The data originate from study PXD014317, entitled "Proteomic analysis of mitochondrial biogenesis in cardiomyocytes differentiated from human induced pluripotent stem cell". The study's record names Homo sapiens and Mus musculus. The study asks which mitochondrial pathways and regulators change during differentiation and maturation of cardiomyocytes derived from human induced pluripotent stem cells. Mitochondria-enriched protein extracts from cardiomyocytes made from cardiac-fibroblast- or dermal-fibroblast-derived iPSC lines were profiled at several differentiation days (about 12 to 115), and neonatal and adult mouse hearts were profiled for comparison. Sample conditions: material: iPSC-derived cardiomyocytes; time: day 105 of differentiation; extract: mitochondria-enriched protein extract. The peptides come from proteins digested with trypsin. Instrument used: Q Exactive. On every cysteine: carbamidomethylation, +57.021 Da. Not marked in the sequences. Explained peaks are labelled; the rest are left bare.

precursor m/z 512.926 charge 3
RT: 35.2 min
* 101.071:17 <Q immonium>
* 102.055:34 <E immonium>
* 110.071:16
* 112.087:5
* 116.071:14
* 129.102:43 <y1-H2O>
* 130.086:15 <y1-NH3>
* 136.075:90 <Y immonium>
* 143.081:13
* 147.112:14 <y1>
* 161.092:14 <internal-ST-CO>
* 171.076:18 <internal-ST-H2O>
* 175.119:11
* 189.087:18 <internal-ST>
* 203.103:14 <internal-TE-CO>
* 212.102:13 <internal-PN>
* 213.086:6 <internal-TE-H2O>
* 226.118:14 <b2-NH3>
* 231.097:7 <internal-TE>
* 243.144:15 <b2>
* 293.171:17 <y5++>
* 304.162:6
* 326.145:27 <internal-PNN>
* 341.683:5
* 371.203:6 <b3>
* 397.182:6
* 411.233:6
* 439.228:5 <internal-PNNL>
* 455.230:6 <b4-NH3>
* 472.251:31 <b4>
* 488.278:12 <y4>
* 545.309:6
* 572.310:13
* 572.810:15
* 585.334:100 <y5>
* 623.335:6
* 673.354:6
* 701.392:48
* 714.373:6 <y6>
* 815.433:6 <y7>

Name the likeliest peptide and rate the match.
NKQTYSTEPNNLK [99%]

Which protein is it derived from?
Large ribosomal subunit protein eL28 (RPL28, P46779, Homo sapiens), residues 21 to 33; number of other genes with the same peptide: 1.